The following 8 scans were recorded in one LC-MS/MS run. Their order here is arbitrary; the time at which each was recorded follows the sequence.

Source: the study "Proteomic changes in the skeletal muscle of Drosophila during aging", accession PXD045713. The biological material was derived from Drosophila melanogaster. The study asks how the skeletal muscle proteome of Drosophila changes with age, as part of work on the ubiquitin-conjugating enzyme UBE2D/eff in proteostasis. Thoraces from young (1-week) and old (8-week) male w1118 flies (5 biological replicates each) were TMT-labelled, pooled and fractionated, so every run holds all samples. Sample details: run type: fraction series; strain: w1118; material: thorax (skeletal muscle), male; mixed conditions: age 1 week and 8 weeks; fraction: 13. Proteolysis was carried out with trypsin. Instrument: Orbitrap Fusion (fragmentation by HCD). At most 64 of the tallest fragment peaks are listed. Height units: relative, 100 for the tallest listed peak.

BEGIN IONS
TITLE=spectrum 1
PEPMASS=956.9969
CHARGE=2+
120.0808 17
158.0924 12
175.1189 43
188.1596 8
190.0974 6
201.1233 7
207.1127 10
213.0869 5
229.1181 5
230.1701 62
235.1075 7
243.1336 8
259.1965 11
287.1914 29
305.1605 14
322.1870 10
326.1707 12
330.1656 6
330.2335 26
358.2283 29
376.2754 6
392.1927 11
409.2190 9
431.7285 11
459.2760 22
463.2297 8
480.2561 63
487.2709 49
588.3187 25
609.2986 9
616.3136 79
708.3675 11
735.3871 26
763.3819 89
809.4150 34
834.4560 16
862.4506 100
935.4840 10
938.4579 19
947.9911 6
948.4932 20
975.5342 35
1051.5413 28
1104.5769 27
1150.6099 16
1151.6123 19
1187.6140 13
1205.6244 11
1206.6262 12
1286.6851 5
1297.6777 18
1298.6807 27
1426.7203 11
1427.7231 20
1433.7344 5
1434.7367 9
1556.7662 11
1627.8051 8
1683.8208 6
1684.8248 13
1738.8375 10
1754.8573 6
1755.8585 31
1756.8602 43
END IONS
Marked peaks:
mz,ion
120.0808,immonium F
158.0924,y1-NH3
175.1189,y1
201.1233,internal TV
207.1127,internal SF-CO
229.1181,internal VE
230.1701,intact tag
235.1075,internal SF
243.1336,internal IE
259.1965,a1
287.1914,b1
305.1605,y2-NH3
322.1870,y2
330.1656,internal ETV
330.2335,a2
358.2283,b2
392.1927,y3-NH3
409.2190,y3
459.2760,a3
463.2297,y4-NH3
480.2561,y4
487.2709,b3
588.3187,a4
609.2986,y5
616.3136,b4
708.3675,y6
735.3871,a5
763.3819,b5
809.4150,y7
834.4560,a6
862.4506,b6
938.4579,y8
947.9911,precursor-H2O++
975.5342,b7
1051.5413,y9
1104.5769,b8
1150.6099,y10
1151.6123,y10 M+1
1187.6140,b9-H2O
1205.6244,b9
1206.6262,b9 M+1
1286.6851,b10-H2O
1297.6777,y11
1298.6807,y11 M+1
1426.7203,y12
1433.7344,b11
1434.7367,b11 M+1
Plausible peptides:
1. [TMT6plex]-GAEEFVIETVEASFR: 99%
Elution time: 136.1 minutes

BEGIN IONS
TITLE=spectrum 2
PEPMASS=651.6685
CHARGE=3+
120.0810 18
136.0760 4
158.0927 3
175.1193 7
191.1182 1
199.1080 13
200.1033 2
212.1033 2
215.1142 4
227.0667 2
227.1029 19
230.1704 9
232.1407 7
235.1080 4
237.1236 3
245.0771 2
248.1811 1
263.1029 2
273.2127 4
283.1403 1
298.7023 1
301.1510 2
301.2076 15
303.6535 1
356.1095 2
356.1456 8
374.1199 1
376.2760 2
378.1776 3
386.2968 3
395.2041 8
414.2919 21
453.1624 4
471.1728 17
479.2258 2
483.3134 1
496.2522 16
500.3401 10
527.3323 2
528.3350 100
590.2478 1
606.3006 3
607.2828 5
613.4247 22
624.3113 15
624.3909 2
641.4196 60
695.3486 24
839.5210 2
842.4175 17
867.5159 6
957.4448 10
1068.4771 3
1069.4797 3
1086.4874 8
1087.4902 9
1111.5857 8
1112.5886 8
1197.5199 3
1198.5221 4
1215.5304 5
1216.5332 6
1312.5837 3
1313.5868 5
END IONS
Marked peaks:
mz,ion
120.0810,immonium F
136.0760,immonium Y
158.0927,y1-NH3
175.1193,y1
199.1080,internal PE-CO
200.1033,internal AQ
215.1142,y2-NH3
227.0667,internal ED-H2O
227.1029,internal PE
230.1704,intact tag
232.1407,y2
235.1080,internal DF-CO
245.0771,internal ED
263.1029,internal DF
273.2127,a1
283.1403,internal AQT-H2O
301.1510,internal AQT
301.2076,b1
303.6535,y5-H2O++
356.1095,internal EED-H2O
356.1456,internal PEE
374.1199,internal EED
378.1776,y3-NH3
386.2968,a2
395.2041,y3
414.2919,b2
471.1728,internal PEED
479.2258,y8++
496.2522,y4
500.3401,a3
528.3350,b3
606.3006,y5-H2O
607.2828,y5-NH3
613.4247,a4
624.3113,y5
624.3909,b4-NH3
641.4196,b4
695.3486,y6
839.5210,a6
842.4175,y7
867.5159,b6
957.4448,y8
1068.4771,y9-H2O
1069.4797,y9-H2O M+1
1086.4874,y9
1087.4902,y9 M+1
1111.5857,b8
1112.5886,b8 M+1
1197.5199,y10-H2O
1198.5221,y10-H2O M+1
1215.5304,y10
1216.5332,y10 M+1
1312.5837,y11
Plausible peptides:
1. [TMT6plex]-ALNLPEEDFAQTYGR: 99%
Elution time: 82.5 minutes

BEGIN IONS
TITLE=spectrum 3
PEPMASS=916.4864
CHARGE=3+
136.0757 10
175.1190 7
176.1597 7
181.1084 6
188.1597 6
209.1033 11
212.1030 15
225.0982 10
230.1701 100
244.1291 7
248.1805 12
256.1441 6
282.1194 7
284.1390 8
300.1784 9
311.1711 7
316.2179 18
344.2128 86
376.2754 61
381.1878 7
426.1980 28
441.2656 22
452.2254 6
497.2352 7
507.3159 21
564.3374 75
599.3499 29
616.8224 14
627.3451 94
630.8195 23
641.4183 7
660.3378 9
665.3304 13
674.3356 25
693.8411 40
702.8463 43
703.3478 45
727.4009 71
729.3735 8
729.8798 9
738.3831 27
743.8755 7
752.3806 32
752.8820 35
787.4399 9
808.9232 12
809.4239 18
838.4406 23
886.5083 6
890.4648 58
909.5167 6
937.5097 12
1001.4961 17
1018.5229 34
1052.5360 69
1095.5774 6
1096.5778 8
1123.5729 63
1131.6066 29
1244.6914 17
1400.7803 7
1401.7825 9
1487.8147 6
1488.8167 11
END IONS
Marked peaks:
mz,ion
136.0757,immonium Y
181.1084,internal AH-CO
209.1033,internal AH
212.1030,internal PN
225.0982,internal HS
230.1701,intact tag
244.1291,internal SGV
256.1441,internal PW-CO
282.1194,internal HSG
284.1390,internal PW
311.1711,internal PNV
316.2179,a1
344.2128,b1
376.2754,y1
381.1878,internal HSGV
426.1980,internal PNVD
441.2656,b2
497.2352,internal PNVDA
507.3159,y2
564.3374,y3
599.3499,a3
627.3451,b3
630.8195,b9++
665.3304,b10-H2O++
674.3356,b10++
693.8411,b11-H2O++
702.8463,b11++
703.3478,b11++ M+1
727.4009,y4
752.3806,b12++
752.8820,b12++ M+1
808.9232,b13++
809.4239,b13++ M+1
838.4406,b5
890.4648,y5
909.5167,a6
937.5097,b6
1001.4961,y6-NH3
1018.5229,y6
1052.5360,b7
1095.5774,a8
1096.5778,a8 M+1
1123.5729,b8
1131.6066,y7
1244.6914,y8
1400.7803,y10
1401.7825,y10 M+1
1487.8147,y11
1488.8167,y11 M+1
Plausible peptides:
1. [TMT6plex]-NPWPNVDAHSGVLLQYYGMK[TMT6plex]: 99%
Elution time: 102.6 minutes

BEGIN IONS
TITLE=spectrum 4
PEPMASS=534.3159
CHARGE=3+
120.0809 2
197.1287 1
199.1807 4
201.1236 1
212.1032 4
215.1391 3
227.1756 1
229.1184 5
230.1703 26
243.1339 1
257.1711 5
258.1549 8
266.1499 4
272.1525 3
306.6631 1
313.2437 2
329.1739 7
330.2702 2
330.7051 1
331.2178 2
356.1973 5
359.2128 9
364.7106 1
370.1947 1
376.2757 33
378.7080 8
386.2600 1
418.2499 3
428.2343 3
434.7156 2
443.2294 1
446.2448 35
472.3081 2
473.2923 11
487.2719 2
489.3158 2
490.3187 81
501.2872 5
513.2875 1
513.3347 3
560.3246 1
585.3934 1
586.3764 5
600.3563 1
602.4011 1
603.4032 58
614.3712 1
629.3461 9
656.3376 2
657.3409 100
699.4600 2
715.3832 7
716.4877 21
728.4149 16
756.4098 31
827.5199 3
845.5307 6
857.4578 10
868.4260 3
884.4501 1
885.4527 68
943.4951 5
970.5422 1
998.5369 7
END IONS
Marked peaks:
mz,ion
199.1807,internal IL-CO
201.1236,internal VE-CO
212.1032,internal PN
215.1391,internal EI-CO
227.1756,internal IL
229.1184,internal VE
230.1703,intact tag
243.1339,internal EI
331.2178,a1
359.2128,b1
376.2757,y1
418.2499,a2
428.2343,b2-H2O
446.2448,b2
472.3081,y2-H2O
473.2923,y2-NH3
490.3187,y2
585.3934,y3-H2O
586.3764,y3-NH3
603.4032,y3
629.3461,a4
657.3409,b4
699.4600,y4-NH3
716.4877,y4
728.4149,a5
756.4098,b5
827.5199,y5-H2O
845.5307,y5
857.4578,a6
868.4260,b6-NH3
885.4527,b6
970.5422,a7
998.5369,b7
Plausible peptides:
1. [TMT6plex]-ESPNVEILNK[TMT6plex]: 99%
Elution time: 62.2 minutes

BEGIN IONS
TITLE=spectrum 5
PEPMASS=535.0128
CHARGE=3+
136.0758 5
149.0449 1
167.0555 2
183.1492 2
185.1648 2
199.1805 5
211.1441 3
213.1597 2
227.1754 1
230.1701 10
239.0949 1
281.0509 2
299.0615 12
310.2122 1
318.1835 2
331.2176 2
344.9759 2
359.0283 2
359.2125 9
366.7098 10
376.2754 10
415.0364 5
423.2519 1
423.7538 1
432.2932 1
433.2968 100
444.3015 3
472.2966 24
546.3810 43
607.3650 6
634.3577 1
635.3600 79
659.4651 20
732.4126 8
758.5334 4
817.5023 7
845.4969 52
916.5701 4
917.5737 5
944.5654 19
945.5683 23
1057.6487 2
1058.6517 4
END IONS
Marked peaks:
mz,ion
136.0758,immonium Y
183.1492,internal PL-CO
185.1648,internal LV-CO
199.1805,internal LL-CO
211.1441,internal PL
213.1597,internal LV
227.1754,internal LL
230.1701,intact tag
310.2122,internal PLV
331.2176,a1
359.2125,b1
376.2754,y1
433.2968,y2
444.3015,a2
472.2966,b2
546.3810,y3
607.3650,a3
635.3600,b3
659.4651,y4
732.4126,b4
758.5334,y5
817.5023,a5
845.4969,b5
916.5701,a6
944.5654,b6
1057.6487,b7
Plausible peptides:
1. [TMT6plex]-ELYPLVLLGK[TMT6plex]: 99%
Elution time: 133.8 minutes

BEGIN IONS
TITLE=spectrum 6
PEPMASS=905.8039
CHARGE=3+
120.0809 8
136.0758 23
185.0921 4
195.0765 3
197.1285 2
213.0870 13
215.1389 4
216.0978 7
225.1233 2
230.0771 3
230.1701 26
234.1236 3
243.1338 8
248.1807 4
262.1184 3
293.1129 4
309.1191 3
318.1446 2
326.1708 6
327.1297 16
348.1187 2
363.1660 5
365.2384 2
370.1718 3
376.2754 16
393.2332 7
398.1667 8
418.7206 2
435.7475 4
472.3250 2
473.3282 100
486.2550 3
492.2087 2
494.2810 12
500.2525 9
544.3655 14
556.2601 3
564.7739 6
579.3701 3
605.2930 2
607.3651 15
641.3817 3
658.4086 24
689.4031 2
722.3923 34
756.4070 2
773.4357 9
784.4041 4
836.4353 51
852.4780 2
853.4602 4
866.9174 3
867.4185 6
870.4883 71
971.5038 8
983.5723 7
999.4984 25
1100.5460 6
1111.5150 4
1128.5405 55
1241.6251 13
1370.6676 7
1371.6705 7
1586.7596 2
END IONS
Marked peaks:
mz,ion
120.0809,immonium F
136.0758,immonium Y
185.0921,internal PD-CO
197.1285,internal TI-H2O
213.0870,internal PD
215.1389,internal TI
216.0978,internal TN
225.1233,internal EL-H2O
230.0771,internal DN
230.1701,intact tag
234.1236,internal NF-CO
243.1338,internal EL
262.1184,internal NF
293.1129,internal YE
326.1708,internal LPD
327.1297,internal PDN
363.1660,internal TNF
365.2384,a1
376.2754,y1
393.2332,b1
398.1667,internal PDNA
435.7475,y6++
473.3282,y2
492.2087,internal ETNF
494.2810,b2
544.3655,y3
579.3701,a3
607.3651,b3
641.3817,y4-NH3
658.4086,y4
722.3923,b4
756.4070,y5-NH3
773.4357,y5
836.4353,b5
852.4780,y6-H2O
853.4602,y6-NH3
870.4883,y6
971.5038,a6
983.5723,y7
999.4984,b6
1100.5460,a7
1111.5150,b7-NH3
1128.5405,b7
1241.6251,b8
1370.6676,b9
1371.6705,b9 M+1
Plausible peptides:
1. [TMT6plex]-YTIDNYELETNFLPDNAPK[TMT6plex]: 99%
Elution time: 105.2 minutes

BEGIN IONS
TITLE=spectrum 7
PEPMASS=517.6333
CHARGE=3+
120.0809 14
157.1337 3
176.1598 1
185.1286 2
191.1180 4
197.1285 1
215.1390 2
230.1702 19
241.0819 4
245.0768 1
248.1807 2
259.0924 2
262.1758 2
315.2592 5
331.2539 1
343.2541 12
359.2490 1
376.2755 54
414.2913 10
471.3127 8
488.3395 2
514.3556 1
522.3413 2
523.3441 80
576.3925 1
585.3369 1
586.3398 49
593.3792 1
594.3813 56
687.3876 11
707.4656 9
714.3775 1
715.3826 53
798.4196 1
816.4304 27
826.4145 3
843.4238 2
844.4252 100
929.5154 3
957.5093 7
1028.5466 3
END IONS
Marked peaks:
mz,ion
120.0809,immonium F
157.1337,internal LA-CO
185.1286,internal LA
230.1702,intact tag
241.0819,internal EE-H2O
245.0768,internal DE
259.0924,internal EE
262.1758,y2++
315.2592,a1
343.2541,b1
359.2490,y1-NH3
376.2755,y1
414.2913,b2
471.3127,b3
523.3441,y2
586.3398,b4
594.3813,y3
687.3876,a5
707.4656,y4
715.3826,b5
816.4304,a6
826.4145,b6-H2O
844.4252,b6
929.5154,a7
957.5093,b7
1028.5466,b8
Plausible peptides:
1. [TMT6plex]-IAGDEELAFK[TMT6plex]: 99%
Elution time: 75.5 minutes

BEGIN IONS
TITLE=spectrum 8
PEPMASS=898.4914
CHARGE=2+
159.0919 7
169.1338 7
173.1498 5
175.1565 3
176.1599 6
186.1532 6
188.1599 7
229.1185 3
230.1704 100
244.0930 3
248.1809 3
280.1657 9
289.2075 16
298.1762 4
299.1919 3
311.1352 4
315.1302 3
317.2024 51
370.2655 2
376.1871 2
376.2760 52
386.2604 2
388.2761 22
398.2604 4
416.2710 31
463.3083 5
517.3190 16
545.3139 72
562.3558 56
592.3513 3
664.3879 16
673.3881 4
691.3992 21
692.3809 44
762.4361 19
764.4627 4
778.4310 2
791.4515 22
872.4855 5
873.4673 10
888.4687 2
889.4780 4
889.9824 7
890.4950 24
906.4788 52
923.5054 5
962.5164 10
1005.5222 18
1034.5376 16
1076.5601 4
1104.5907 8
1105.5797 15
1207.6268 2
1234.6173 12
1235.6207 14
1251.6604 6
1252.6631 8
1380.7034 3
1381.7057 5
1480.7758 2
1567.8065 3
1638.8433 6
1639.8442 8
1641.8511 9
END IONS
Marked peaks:
mz,ion
159.0919,immonium W
229.1185,internal VE
230.1704,intact tag
244.0930,internal DQ
289.2075,a1
315.1302,internal DQA
317.2024,b1
376.1871,internal VEF
376.2760,y1
388.2761,a2
398.2604,b2-H2O
416.2710,b2
517.3190,a3
545.3139,b3
562.3558,y2
664.3879,a4
673.3881,y3-H2O
691.3992,y3
692.3809,b4
762.4361,y4
791.4515,b5
872.4855,y5-H2O
873.4673,y5-NH3
888.4687,b6-H2O
889.4780,precursor-H2O++
889.9824,precursor-H2O++ M+1
890.4950,y5
906.4788,b6
1005.5222,y6
1034.5376,b7
1104.5907,y7
1105.5797,b8
1234.6173,b9
1235.6207,b9 M+1
1251.6604,y8
1252.6631,y8 M+1
1380.7034,y9
1381.7057,y9 M+1
Plausible peptides:
1. [TMT6plex]-SVEFVDQAEWK[TMT6plex]: 90%
Elution time: 79.5 minutes